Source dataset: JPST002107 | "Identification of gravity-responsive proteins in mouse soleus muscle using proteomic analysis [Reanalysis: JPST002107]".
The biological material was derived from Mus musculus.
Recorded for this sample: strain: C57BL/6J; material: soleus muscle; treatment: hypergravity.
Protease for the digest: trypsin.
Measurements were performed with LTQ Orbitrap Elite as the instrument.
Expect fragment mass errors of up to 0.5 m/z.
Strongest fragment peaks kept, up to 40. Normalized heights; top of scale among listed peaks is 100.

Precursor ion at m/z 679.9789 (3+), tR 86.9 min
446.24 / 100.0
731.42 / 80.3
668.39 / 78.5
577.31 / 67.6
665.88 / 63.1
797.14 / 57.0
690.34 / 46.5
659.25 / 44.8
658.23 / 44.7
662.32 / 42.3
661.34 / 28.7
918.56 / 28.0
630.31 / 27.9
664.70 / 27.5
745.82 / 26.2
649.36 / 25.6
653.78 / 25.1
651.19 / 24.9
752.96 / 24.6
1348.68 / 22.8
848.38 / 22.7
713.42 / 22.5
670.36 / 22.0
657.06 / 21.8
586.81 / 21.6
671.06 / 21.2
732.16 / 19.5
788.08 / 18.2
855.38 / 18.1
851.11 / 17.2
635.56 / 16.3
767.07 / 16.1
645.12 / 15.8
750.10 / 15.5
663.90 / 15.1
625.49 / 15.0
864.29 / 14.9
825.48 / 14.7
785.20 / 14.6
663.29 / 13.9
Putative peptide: YFDSFGDLSSASAIMGNAK[Carbamidomethyl]
How sure: 0.25
Competing matches: YFDSFGDLSSASAIM[Carbamidomethyl]GNAK (0.05)
Labelled peaks for the leading candidate: 446.24 y4 | 577.31 y5 | 586.81 b11-H2O^2 | 630.31 b12-H2O^2 | 661.34 y13^2 | 665.88 b13-H2O^2 | 690.34 y6 | 731.42 b14^2 | 788.08 b15-H2O^2 | 797.14 b15^2 | 825.48 b16^2 | 848.38 y8 | 855.38 y17-H2O^2 | 864.29 y17^2 | 1348.68 b13